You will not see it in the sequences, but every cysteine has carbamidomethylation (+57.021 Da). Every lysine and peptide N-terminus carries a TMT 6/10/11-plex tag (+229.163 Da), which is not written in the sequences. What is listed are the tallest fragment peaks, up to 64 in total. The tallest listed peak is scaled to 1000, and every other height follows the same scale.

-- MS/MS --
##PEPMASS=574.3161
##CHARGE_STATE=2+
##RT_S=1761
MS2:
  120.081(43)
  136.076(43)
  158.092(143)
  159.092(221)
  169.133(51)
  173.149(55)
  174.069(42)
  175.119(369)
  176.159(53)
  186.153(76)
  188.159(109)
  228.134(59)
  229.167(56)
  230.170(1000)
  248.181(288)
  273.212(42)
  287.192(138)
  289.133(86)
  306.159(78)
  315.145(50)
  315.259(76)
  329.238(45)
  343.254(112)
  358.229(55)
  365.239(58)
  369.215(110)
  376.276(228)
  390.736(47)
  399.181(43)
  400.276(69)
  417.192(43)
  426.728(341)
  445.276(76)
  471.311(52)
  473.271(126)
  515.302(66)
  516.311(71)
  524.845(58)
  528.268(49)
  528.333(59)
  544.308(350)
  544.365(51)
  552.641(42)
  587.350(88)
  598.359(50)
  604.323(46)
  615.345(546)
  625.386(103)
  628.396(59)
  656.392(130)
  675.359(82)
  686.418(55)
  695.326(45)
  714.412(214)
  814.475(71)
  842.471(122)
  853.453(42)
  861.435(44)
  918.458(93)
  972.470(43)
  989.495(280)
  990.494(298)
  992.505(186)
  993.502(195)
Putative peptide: GWAAVQMR
Reliability: 0.99
Modifications: only the fixed ones
Precursor error: +0.5 ppm
Matched intensity: 49%
Cleavages seen: 7 of 7
Precursor neutral mass: 1146.618 Da
Order not fixed by the main ion series: none
Peak assignments: 175.119: y1, 306.159: y2, 604.323: y5, 675.359: y6, 861.435: y7, 287.192: b1, 473.271: b2, 544.308: b3, 615.345: b4, 714.412: b5, 842.471: b6, 158.092: y1-NH3, 289.133: y2-NH3, 417.192: y3-NH3, 445.276: a2, 516.311: a3, 587.350: a4, 686.418: a5, 814.475: a6, 159.092: immonium W, 230.170: whole tag

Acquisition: Source organism: Rattus norvegicus. Conditions of this sample: material: whole brain. Proteolysis was carried out with trypsin. Spectra from Orbitrap Fusion, fragmentation method HCD.